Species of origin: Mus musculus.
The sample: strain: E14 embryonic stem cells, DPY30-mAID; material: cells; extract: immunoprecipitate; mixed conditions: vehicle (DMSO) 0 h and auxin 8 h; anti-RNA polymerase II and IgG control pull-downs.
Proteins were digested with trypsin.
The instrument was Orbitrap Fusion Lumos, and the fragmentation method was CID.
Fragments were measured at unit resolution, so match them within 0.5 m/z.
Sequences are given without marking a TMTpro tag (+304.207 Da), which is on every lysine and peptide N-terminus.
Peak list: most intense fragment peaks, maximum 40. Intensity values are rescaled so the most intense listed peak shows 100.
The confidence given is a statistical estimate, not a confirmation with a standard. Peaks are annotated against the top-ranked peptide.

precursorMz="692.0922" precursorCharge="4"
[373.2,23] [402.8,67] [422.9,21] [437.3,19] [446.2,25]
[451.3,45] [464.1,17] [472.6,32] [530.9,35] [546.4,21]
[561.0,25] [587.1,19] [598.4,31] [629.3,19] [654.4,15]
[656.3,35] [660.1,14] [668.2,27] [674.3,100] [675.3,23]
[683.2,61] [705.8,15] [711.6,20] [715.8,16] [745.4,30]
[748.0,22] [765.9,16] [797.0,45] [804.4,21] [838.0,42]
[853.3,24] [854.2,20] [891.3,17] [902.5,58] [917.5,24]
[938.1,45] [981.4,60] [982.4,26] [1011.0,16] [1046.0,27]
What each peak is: 451.3: y1+ +K, 598.4: y2+ +M[+15.9949], 745.4: y3+ +F, 373.2: y3++, 422.9: y4++ +V, 530.9: y6++ +SE, 715.8: y9++ +QEL, 838.0: y11++ +DE, 902.5: y12++ +E, 938.1: y13++ +A, 981.4: y14++ +S, 1046.0: y15++ +E, 804.4: b4+, 891.3: b5+ +S, 546.4: b7++ +AE, 668.2: b9++ +DE, 797.0: b11++ +QE, 853.3: b12++ +L, 1011.0: b15++ +SEV
Possible sequences: {"QQNESAEDEQELSEVFM[+15.9949]K": 0.99}
Formula: C104[13C]14H187N25[15N]4O44S; Error: +1.4 ppm; Intensity explained: 50%; Protein's organism: Mus musculus; Neutral mass: 2764.340 Da; Order not fixed by the main ion series: Q1-N3, D8-E9, Q10-E11, S13-E14